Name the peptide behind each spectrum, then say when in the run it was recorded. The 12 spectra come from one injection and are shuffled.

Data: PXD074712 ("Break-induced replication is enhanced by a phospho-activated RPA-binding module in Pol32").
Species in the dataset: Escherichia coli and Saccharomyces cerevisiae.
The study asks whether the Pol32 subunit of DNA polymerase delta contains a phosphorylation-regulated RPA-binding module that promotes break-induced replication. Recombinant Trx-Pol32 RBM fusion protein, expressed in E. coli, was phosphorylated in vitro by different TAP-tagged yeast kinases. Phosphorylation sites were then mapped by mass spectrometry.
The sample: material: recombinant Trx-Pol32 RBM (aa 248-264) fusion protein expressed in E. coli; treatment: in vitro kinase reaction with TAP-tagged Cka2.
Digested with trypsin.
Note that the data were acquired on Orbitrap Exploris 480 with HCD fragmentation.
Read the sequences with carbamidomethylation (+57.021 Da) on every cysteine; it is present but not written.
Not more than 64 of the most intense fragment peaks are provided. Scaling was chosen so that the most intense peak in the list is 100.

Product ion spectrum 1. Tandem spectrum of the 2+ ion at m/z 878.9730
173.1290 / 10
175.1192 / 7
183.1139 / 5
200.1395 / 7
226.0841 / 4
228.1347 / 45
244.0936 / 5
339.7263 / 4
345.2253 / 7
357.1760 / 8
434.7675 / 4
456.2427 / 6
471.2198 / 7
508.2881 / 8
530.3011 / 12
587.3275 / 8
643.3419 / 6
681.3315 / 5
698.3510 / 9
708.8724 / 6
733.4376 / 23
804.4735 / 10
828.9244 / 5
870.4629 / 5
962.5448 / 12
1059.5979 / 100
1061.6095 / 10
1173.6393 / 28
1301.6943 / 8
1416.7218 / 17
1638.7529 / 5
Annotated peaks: y1 +R (175.1192), y3 +GI (345.2253), y4 +Y (508.2881), y6 +PK (733.4376), y7 +A (804.4735), y9 +GT (962.5448), y10 +P (1059.5979), y10^2 (530.3011), y11 +N (1173.6393), y11^2 (587.3275), y12 +Q (1301.6943), y13 +D (1416.7218), y13^2 (708.8724), b2 +LN (228.1347), b4 +ID (456.2427), b6 +QN (698.3510), a2 (200.1395), prec-NH3^2 (870.4629), int(DQ) (244.0936), int(IDQ) (357.1760), int(NIDQ) (471.2198)
Suggested sequence: LNIDQNPGTAPKYGIR
Reliability: 99%
Eluted at 27.7 min

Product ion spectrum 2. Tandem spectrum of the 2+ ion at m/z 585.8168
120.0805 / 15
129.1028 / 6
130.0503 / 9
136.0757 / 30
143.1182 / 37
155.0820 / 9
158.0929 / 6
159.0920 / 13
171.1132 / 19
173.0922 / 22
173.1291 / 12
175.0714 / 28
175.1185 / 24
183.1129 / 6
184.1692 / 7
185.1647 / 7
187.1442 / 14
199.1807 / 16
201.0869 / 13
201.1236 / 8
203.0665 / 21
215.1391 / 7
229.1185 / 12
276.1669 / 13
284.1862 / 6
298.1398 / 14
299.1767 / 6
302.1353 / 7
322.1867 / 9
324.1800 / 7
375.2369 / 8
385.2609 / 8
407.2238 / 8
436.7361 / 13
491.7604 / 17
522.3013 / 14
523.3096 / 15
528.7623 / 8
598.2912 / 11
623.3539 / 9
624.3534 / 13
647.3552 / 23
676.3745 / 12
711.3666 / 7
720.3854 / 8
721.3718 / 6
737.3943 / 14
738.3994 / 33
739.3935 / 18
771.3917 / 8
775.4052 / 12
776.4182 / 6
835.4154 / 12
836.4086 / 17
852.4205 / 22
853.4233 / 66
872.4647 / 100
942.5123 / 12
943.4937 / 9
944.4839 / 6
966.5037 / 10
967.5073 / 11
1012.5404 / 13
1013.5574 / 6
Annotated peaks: y1 +R (175.1185), y2 +F (322.1867), y5 +PVE (647.3552), y5^2 (324.1800), y7 +GA (775.4052), y8 +P (872.4647), y8^2 (436.7361), b2 +GL (171.1132), b3 +Q (299.1767), y1-NH3 (158.0929), y9-H2O^2 (491.7604), a2 (143.1182), F immonium (120.0805)
Suggested sequence: GLQPGAPVEFR
Reliability: 99%
Eluted at 31.9 min

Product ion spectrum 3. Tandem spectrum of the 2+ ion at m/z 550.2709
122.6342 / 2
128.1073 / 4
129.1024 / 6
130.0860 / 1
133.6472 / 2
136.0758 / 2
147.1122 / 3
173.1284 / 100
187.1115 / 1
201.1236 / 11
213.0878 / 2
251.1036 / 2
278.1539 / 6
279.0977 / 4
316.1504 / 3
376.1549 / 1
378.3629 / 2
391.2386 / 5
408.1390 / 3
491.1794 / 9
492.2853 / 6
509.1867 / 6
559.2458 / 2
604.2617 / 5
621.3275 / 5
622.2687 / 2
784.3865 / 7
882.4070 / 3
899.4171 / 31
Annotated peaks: y1 +K (147.1122), y2 +M (278.1539), y3 +L (391.2386), y4 +T (492.2853), y5 +E (621.3275), y6 +Y (784.3865), y7 +D (899.4171), b2 +TV (201.1236), b3 +D (316.1504), y1-H2O (129.1024), y1-NH3 (130.0860), a2 (173.1284), int(DY-CO) (251.1036), int(DY) (279.0977), int(DYE) (408.1390), int(DYET) (509.1867), Y immonium (136.0758)
Suggested sequence: TVDYETLMK
Reliability: 99%
Eluted at 33.0 min

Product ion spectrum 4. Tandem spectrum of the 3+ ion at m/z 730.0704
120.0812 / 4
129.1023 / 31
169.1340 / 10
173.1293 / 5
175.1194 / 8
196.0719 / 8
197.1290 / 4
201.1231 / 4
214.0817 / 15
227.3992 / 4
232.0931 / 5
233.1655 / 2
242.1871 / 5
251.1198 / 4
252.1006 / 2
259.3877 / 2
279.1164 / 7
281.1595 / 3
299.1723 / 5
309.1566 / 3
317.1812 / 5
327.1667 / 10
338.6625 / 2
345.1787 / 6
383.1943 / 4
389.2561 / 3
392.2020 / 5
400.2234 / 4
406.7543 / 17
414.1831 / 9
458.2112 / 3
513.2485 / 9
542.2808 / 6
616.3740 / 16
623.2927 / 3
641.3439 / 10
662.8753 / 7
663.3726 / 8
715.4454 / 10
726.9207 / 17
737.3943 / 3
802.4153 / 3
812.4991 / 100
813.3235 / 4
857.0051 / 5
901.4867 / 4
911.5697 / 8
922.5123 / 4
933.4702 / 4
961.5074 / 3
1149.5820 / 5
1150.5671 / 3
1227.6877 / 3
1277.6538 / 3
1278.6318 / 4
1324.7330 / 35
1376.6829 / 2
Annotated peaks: y1 +R (175.1194), y5 (616.3740), y6 +V (715.4454), y7 +P (812.4991), y7^2 (406.7543), y8 +V (911.5697), y11 +GMQ (1227.6877), y12 +P (1324.7330), y12^2 (662.8753), y13^2 +K (726.9207), y15^2 +FL (857.0051), y16^2 +M (922.5123), b3 +GSS (232.0931), b4 +L (345.1787), b6 +MF (623.2927), b9 +LKP (961.5074), b11 +GM (1149.5820), b12 +Q (1277.6538), b13 +V (1376.6829), b14^2 +P (737.3943), b3-H2O (214.0817), b4-H2O (327.1667), b5-H2O (458.2112), a4 (317.1812), int(VP-CO) (169.1340), int(SL-CO) (173.1293), int(VP) (197.1290), int(SL) (201.1231), int(LK) (242.1871), int(MF-CO) (251.1198), int(MF) (279.1164), int(FLK) (389.2561), int(LMF) (392.2020), int(PGMQ) (414.1831), int(PGMQV) (513.2485), F immonium (120.0812), y12^2+i (663.3726)
Suggested sequence: GSSLMFLKPGMQVPVSQLIR
Reliability: 99%
Eluted at 48.3 min

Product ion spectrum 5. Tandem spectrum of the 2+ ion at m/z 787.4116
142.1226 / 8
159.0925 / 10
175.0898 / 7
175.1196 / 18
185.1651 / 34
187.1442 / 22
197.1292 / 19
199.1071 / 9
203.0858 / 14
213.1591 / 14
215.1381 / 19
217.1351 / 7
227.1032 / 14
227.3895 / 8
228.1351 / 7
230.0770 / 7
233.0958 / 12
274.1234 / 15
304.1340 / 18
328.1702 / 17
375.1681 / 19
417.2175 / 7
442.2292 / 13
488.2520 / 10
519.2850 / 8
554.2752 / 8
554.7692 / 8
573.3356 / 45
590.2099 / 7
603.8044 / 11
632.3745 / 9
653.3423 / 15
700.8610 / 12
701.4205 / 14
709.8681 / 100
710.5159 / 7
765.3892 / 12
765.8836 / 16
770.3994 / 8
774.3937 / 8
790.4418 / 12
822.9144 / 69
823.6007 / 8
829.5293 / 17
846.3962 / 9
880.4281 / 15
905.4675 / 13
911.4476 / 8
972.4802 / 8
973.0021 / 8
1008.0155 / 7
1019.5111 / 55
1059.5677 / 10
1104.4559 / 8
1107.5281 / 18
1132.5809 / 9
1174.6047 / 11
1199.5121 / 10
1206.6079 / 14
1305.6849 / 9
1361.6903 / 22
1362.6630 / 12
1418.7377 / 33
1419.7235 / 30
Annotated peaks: y1 +R (175.1196), y5 (519.2850), y6 +L (632.3745), y8 +SA (790.4418), y9 +D (905.4675), y10 +N (1019.5111), y11 +I (1132.5809), b2 +IV (213.1591), b4 +DN (442.2292), a2 (185.1651)
Suggested sequence: IVDNINDSALASVSR
Reliability: 99%
Eluted at 35.0 min

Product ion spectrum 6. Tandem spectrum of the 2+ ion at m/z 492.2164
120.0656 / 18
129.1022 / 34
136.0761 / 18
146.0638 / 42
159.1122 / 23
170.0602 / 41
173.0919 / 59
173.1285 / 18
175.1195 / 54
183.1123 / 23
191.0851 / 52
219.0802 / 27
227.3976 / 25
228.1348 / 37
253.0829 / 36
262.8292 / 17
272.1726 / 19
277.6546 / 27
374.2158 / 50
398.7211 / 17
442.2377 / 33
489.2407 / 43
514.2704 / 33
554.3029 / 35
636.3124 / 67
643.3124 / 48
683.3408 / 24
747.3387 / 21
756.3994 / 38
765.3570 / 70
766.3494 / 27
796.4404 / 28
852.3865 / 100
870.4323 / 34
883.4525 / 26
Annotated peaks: y1 +R (175.1195), y3 +AQ (374.2158), y4 +D (489.2407), y5 +F (636.3124), y6 +E (765.3570), y7 +S (852.3865), b2 +MS (219.0802), y6-H2O (747.3387), a2 (191.0851)
Suggested sequence: MSEFDAQR
Reliability: 99%
Eluted at 20.1 min

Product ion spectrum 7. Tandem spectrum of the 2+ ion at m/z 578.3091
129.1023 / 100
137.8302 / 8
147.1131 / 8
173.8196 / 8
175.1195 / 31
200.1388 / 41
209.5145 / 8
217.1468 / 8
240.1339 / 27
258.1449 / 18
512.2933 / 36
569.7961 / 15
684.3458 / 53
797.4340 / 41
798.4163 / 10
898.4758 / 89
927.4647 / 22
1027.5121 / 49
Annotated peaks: y1 +R (175.1195), y4 +VTH (512.2933), y6 +GD (684.3458), y7 +L (797.4340), y8 +T (898.4758), y9 +E (1027.5121), b2 +KE (258.1449), b2-H2O (240.1339), prec-NH3^2 (569.7961)
Suggested sequence: KETLGDVTHR
Reliability: 99%
Eluted at 15.5 min

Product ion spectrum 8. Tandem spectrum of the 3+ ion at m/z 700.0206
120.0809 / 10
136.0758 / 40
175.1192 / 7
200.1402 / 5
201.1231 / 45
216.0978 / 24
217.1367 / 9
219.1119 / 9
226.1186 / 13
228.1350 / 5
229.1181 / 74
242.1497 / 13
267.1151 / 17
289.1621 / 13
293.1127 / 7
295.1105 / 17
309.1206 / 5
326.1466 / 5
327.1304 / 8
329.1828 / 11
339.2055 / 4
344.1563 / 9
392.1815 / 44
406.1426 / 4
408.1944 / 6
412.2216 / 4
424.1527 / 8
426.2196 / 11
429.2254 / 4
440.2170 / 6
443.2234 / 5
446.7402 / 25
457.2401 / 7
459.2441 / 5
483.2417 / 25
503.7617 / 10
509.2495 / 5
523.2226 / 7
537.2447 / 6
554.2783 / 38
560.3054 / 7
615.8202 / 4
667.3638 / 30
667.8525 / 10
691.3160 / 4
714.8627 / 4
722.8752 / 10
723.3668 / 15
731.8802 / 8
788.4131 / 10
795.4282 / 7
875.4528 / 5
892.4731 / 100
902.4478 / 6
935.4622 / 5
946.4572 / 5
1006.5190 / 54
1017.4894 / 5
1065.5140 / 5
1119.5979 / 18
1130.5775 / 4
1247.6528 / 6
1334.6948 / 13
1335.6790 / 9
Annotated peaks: y1 +R (175.1192), y3 +GG (289.1621), y4 +H (426.2196), y5 +G (483.2417), y6 +A (554.2783), y7 +L (667.3638), y8 +Q (795.4282), y9 +P (892.4731), y9^2 (446.7402), y10 +N (1006.5190), y10^2 (503.7617), y11 +I (1119.5979), y11^2 (560.3054), y12 +Q (1247.6528), y13 +S (1334.6948), y13^2 (667.8525), y14^2 +Q (731.8802), y15^2 +L (788.4131), y17^2 +YM (935.4622), b2 +VE (229.1181), b3 +Y (392.1815), b4 +M (523.2226), y6-NH3 (537.2447), y9-NH3 (875.4528), y12-NH3^2 (615.8202), y14-H2O^2 (722.8752), y14-NH3^2 (723.3668), a2 (201.1231), int(IN-CO) (200.1402), int(QS) (216.0978), int(PQ) (226.1186), int(IN) (228.1350), int(LQ) (242.1497), int(YM-CO) (267.1151), int(EY) (293.1127), int(YM) (295.1105), int(QSQ-H2O) (326.1466), int(LQS) (329.1828), int(QSQ) (344.1563), int(EYM-H2O) (406.1426), int(YML) (408.1944), int(EYM) (424.1527), int(SQIN) (443.2234), int(LQSQ) (457.2401), Y immonium (136.0758)
Suggested sequence: VEYMLQSQINPQLAGHGGR
Reliability: 99%
Eluted at 33.2 min

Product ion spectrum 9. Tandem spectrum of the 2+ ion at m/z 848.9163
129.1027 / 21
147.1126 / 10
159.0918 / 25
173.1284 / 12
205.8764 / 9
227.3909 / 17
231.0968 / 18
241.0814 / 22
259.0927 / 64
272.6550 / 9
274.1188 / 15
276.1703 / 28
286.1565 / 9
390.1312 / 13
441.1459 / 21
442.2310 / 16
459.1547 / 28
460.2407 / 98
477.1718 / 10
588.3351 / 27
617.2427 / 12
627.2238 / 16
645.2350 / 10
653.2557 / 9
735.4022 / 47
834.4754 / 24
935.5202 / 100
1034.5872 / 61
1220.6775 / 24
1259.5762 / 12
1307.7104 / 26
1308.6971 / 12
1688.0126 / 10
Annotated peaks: y1 +K (147.1126), y4 +PSE (460.2407), y5 +K (588.3351), y6 +F (735.4022), y7 +V (834.4754), y8 +T (935.5202), y9 +V (1034.5872), y10 +W (1220.6775), y11 +S (1307.7104), b2 +EE (259.0927), b3 +M (390.1312), b4 +S (477.1718), y1-H2O (129.1027), y4-H2O (442.2310), b2-H2O (241.0814), b4-H2O (459.1547), b5-H2O (645.2350), a2 (231.0968), int(SW) (274.1188), int(FK) (276.1703), int(WV) (286.1565), W immonium (159.0918)
Suggested sequence: EEMSWVTVFKPSEK
Reliability: 99%
Eluted at 40.5 min

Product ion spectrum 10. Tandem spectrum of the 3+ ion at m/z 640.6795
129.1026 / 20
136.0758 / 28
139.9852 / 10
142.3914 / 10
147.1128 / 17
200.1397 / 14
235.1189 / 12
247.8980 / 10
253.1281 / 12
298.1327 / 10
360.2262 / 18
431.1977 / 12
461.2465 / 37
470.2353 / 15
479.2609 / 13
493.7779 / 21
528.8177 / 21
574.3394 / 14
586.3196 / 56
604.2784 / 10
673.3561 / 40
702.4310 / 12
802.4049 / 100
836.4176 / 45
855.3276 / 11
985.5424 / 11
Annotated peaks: y1 +K (147.1128), y4 +AAA (360.2262), y6 +PE (586.3196), y7 +S (673.3561), y8 +Y (836.4176), b4 (461.2465), b5 +L (574.3394), b6 +K (702.4310), b9 +PAD (985.5424), y1-H2O (129.1026), y2-H2O (200.1397), Y immonium (136.0758)
Suggested sequence: (-17.03)-QLVHLKPADVYSPEAAAK
Reliability: 99%
Eluted at 36.0 min

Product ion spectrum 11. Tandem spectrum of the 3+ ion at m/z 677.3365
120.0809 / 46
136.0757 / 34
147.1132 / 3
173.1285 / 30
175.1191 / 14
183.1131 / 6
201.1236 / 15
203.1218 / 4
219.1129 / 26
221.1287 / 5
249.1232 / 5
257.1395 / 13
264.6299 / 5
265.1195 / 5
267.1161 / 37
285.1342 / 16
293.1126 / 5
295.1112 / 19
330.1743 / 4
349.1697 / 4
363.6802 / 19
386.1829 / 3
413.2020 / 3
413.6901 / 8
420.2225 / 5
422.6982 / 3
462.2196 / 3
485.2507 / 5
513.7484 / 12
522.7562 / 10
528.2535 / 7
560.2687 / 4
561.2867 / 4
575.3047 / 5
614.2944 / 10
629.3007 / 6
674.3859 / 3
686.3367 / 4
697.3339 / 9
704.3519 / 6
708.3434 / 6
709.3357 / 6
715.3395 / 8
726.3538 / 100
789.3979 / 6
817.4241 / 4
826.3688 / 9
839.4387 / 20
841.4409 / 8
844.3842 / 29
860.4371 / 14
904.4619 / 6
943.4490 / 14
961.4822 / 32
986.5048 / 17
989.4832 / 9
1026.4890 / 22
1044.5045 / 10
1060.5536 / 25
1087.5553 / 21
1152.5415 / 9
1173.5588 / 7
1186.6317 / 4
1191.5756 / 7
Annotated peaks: y1 +R (175.1191), y4 +HTD (528.2535), y4^2 (264.6299), y5 +T (629.3007), y6 +P (726.3538), y6^2 (363.6802), y7 +L (839.4387), y7^2 (420.2225), y8 +F (986.5048), y9 +T (1087.5553), y10 +V (1186.6317), b2 +HF (285.1342), b3 +T (386.1829), b4 +V (485.2507), b5 +E (614.2944), b6 +T (715.3395), b7 +E (844.3842), b7^2 (422.6982), b8 +V (943.4490), b9 +T (1044.5045), b9^2 (522.7562), b10 +F (1191.5756), y6-H2O (708.3434), b6-H2O (697.3339), b6-H2O^2 (349.1697), b7-H2O (826.3688), b7-H2O^2 (413.6901), b9-H2O (1026.4890), b9-H2O^2 (513.7484), b10-H2O (1173.5588), a2 (257.1395), int(TV-CO) (173.1285), int(TV-H2O) (183.1131), int(TV) (201.1236), int(FT-CO) (221.1287), int(FT) (249.1232), F immonium (120.0809)
Suggested sequence: HFTVETEVTFLPTHTDR
Reliability: 99%
Eluted at 35.2 min

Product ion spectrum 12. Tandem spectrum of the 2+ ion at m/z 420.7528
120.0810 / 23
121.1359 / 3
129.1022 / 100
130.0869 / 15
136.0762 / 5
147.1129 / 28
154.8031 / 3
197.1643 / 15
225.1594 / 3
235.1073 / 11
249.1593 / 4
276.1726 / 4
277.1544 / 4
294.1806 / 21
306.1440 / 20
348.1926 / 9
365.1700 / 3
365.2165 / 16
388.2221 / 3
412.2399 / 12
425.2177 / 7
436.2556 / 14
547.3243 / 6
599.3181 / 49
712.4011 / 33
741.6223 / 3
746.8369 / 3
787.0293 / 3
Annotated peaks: y1 +K (147.1129), y2 +F (294.1806), y3 +A (365.2165), y4 +A (436.2556), y5 +Y (599.3181), y6 +I (712.4011), b5 (547.3243), y1-H2O (129.1022), y1-NH3 (130.0869), y2-H2O (276.1726), y2-NH3 (277.1544), y3-NH3 (348.1926), b2-NH3 (225.1594), b3-NH3 (388.2221), prec-NH3^2 (412.2399), int(YA) (235.1073), int(YAA) (306.1440), F immonium (120.0810), Y immonium (136.0762)
Suggested sequence: KIYAAFK
Reliability: 99%
Eluted at 19.9 min